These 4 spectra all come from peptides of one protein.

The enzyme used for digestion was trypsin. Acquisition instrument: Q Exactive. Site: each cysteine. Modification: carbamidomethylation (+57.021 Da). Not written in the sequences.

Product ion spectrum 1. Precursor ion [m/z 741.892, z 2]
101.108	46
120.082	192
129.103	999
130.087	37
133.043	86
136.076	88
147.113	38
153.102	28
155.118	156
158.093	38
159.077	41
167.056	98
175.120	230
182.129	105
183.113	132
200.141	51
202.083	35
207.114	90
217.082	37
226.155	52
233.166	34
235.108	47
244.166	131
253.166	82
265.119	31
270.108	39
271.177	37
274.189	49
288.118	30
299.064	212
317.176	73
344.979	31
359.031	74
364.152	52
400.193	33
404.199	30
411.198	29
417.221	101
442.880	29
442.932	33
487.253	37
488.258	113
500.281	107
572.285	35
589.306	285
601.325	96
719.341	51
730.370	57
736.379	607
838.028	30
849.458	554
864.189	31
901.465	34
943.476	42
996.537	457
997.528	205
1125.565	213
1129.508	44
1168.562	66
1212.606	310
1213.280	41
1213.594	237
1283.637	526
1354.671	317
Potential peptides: {"KAASEFLFTAGGQR": 0.99}
Peak assignments:
101.108	46 (a1+)
120.082	192 (Imm-F)
129.103	999 (unassigned)
130.087	37 (unassigned)
133.043	86 (unassigned)
136.076	88 (unassigned)
147.113	38 (unassigned)
153.102	28 (unassigned)
155.118	156 (unassigned)
158.093	38 (y1-NH3+)
159.077	41 (internal AS)
167.056	98 (unassigned)
175.120	230 (y1+)
182.129	105 (b2-H2O+)
183.113	132 (b2-NH3+)
200.141	51 (b2+)
202.083	35 (unassigned)
207.114	90 (unassigned)
217.082	37 (internal SE)
226.155	52 (unassigned)
233.166	34 (unassigned)
235.108	47 (unassigned)
244.166	131 (unassigned)
253.166	82 (b3-H2O+)
265.119	31 (unassigned)
270.108	39 (internal ASE-H2O)
271.177	37 (b3+)
274.189	49 (unassigned)
288.118	30 (internal ASE)
299.064	212 (unassigned)
317.176	73 (unassigned)
344.979	31 (unassigned)
359.031	74 (unassigned)
364.152	52 (internal SEF)
400.193	33 (y4-NH3+)
404.199	30 (unassigned)
411.198	29 (unassigned)
417.221	101 (y4+)
442.880	29 (unassigned)
442.932	33 (unassigned)
487.253	37 (b5+)
488.258	113 (y5+)
500.281	107 (unassigned)
572.285	35 (y6-NH3+)
589.306	285 (y6+)
601.325	96 (unassigned)
719.341	51 (y7-NH3+)
730.370	57 (b7-NH3+)
736.379	607 (y7+)
838.028	30 (unassigned)
849.458	554 (y8+)
864.189	31 (unassigned)
901.465	34 (unassigned)
943.476	42 (unassigned)
996.537	457 (y9+)
997.528	205 (unassigned)
1125.565	213 (y10+)
1129.508	44 (unassigned)
1168.562	66 (unassigned)
1212.606	310 (y11+)
1213.280	41 (unassigned)
1213.594	237 (unassigned)
1283.637	526 (y12+)
1354.671	317 (y13+)

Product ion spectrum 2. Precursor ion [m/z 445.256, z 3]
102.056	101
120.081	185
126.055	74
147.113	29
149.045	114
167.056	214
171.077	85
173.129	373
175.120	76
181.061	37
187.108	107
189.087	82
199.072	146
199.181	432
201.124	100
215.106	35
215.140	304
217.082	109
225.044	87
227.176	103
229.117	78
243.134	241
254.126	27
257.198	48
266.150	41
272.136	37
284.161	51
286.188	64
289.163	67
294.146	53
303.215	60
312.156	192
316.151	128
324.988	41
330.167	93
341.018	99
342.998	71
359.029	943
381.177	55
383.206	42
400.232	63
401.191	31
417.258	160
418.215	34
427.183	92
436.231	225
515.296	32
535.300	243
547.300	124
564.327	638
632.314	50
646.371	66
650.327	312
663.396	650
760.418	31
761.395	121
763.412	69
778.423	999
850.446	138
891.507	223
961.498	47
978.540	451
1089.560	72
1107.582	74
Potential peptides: {"ILESIDVFNRK": 0.99}
Peak assignments:
102.056	101 (Imm-E)
120.081	185 (Imm-F)
126.055	74 (unassigned)
147.113	29 (y1+)
149.045	114 (unassigned)
167.056	214 (unassigned)
171.077	85 (unassigned)
173.129	373 (internal SI-CO)
175.120	76 (unassigned)
181.061	37 (unassigned)
187.108	107 (unassigned)
189.087	82 (internal ES-CO)
199.072	146 (internal ES-H2O)
199.181	432 (a2+)
201.124	100 (internal SI)
215.106	35 (unassigned)
215.140	304 (internal LE-CO)
217.082	109 (internal ES)
225.044	87 (unassigned)
227.176	103 (b2+)
229.117	78 (internal ID)
243.134	241 (internal LE)
254.126	27 (unassigned)
257.198	48 (unassigned)
266.150	41 (unassigned)
272.136	37 (unassigned)
284.161	51 (unassigned)
286.188	64 (y2-NH3+)
289.163	67 (unassigned)
294.146	53 (unassigned)
303.215	60 (y2+)
312.156	192 (internal LES-H2O)
316.151	128 (internal SID)
324.988	41 (unassigned)
330.167	93 (internal LES)
341.018	99 (unassigned)
342.998	71 (unassigned)
359.029	943 (unassigned)
381.177	55 (unassigned)
383.206	42 (unassigned)
400.232	63 (y3-NH3+)
401.191	31 (unassigned)
417.258	160 (y3+)
418.215	34 (unassigned)
427.183	92 (unassigned)
436.231	225 (unassigned)
515.296	32 (unassigned)
535.300	243 (unassigned)
547.300	124 (y4-NH3+)
564.327	638 (y4+)
632.314	50 (unassigned)
646.371	66 (y5-NH3+)
650.327	312 (unassigned)
663.396	650 (y5+)
760.418	31 (y6-H2O+)
761.395	121 (y6-NH3+)
763.412	69 (unassigned)
778.423	999 (y6+)
850.446	138 (unassigned)
891.507	223 (y7+)
961.498	47 (unassigned)
978.540	451 (y8+)
1089.560	72 (unassigned)
1107.582	74 (y9+)

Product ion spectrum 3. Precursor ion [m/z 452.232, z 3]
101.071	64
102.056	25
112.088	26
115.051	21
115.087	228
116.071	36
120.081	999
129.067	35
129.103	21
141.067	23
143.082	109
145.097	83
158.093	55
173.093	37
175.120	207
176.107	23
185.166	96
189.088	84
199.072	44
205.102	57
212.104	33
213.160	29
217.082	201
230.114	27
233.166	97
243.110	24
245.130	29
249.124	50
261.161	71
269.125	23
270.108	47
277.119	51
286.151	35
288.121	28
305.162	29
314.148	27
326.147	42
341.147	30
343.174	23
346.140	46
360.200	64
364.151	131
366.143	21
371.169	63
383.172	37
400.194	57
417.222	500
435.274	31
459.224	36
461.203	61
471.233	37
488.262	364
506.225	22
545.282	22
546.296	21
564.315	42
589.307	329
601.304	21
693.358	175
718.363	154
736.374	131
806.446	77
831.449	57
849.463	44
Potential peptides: {"AASEFLFTAGGQR": 0.99}
Peak assignments:
101.071	64 (Imm-Q)
102.056	25 (Imm-E)
112.088	26 (Imm-R-NH3)
115.051	21 (internal GG)
115.087	228 (a2+)
116.071	36 (unassigned)
120.081	999 (Imm-F)
129.067	35 (internal AG)
129.103	21 (unassigned)
141.067	23 (unassigned)
143.082	109 (b2+)
145.097	83 (internal TA-CO)
158.093	55 (y1-NH3+)
173.093	37 (internal TA)
175.120	207 (y1+)
176.107	23 (unassigned)
185.166	96 (unassigned)
189.088	84 (internal SE-CO)
199.072	44 (internal SE-H2O)
205.102	57 (unassigned)
212.104	33 (b3-H2O+)
213.160	29 (unassigned)
217.082	201 (internal SE)
230.114	27 (b3+)
233.166	97 (internal FL-CO)
243.110	24 (internal GGQ)
245.130	29 (unassigned)
249.124	50 (internal FT)
261.161	71 (internal FL)
269.125	23 (unassigned)
270.108	47 (internal ASE-H2O)
277.119	51 (internal EF)
286.151	35 (y2-NH3+)
288.121	28 (internal ASE)
305.162	29 (unassigned)
314.148	27 (internal AGGQ)
326.147	42 (unassigned)
341.147	30 (b4-H2O+)
343.174	23 (y3-NH3+)
346.140	46 (internal SEF-H2O)
360.200	64 (y3+)
364.151	131 (internal SEF)
366.143	21 (unassigned)
371.169	63 (unassigned)
383.172	37 (unassigned)
400.194	57 (y4-NH3+)
417.222	500 (y4+)
435.274	31 (unassigned)
459.224	36 (unassigned)
461.203	61 (unassigned)
471.233	37 (y5-NH3+)
488.262	364 (y5+)
506.225	22 (b5+)
545.282	22 (unassigned)
546.296	21 (unassigned)
564.315	42 (unassigned)
589.307	329 (y6+)
601.304	21 (b6-H2O+)
693.358	175 (unassigned)
718.363	154 (y7-H2O+)
736.374	131 (y7+)
806.446	77 (unassigned)
831.449	57 (y8-H2O+)
849.463	44 (y8+)

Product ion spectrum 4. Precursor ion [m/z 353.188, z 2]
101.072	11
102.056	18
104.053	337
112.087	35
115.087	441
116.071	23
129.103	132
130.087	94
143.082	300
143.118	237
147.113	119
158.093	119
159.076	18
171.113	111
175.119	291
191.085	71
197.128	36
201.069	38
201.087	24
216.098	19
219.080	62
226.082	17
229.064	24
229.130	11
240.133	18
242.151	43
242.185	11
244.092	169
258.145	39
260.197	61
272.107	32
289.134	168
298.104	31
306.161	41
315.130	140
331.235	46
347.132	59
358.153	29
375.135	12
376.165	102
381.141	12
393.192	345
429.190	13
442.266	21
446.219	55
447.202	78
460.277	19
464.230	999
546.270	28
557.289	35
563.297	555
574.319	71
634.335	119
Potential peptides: {"AAVASMR": 0.90}
Peak assignments:
101.072	11 (unassigned)
102.056	18 (unassigned)
104.053	337 (Imm-M)
112.087	35 (Imm-R-NH3)
115.087	441 (a2+)
116.071	23 (unassigned)
129.103	132 (unassigned)
130.087	94 (unassigned)
143.082	300 (b2+)
143.118	237 (internal AV-CO)
147.113	119 (unassigned)
158.093	119 (y1-NH3+)
159.076	18 (internal AS)
171.113	111 (internal AV)
175.119	291 (y1+)
191.085	71 (internal SM-CO)
197.128	36 (unassigned)
201.069	38 (internal SM-H2O)
201.087	24 (unassigned)
216.098	19 (unassigned)
219.080	62 (internal SM)
226.082	17 (unassigned)
229.064	24 (unassigned)
229.130	11 (unassigned)
240.133	18 (internal VAS-H2O)
242.151	43 (b3+)
242.185	11 (unassigned)
244.092	169 (unassigned)
258.145	39 (internal VAS)
260.197	61 (unassigned)
272.107	32 (unassigned)
289.134	168 (y2-NH3+)
298.104	31 (unassigned)
306.161	41 (y2+)
315.130	140 (unassigned)
331.235	46 (unassigned)
347.132	59 (unassigned)
358.153	29 (unassigned)
375.135	12 (unassigned)
376.165	102 (y3-NH3+)
381.141	12 (unassigned)
393.192	345 (y3+)
429.190	13 (unassigned)
442.266	21 (unassigned)
446.219	55 (y4-H2O+)
447.202	78 (y4-NH3+)
460.277	19 (unassigned)
464.230	999 (y4+)
546.270	28 (y5-NH3+)
557.289	35 (unassigned)
563.297	555 (y5+)
574.319	71 (unassigned)
634.335	119 (y6+)

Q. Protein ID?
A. Selenide, water dikinase (selD, A0A0B7GWY0, Treponema phagedenis).

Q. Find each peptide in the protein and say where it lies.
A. ILESIDVFNRK (21-31), AAVASMR (191-197), KAASEFLFTAGGQR (250-263), AASEFLFTAGGQR (251-263).

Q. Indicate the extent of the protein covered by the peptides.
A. 10%, that is 32 of 334 residues.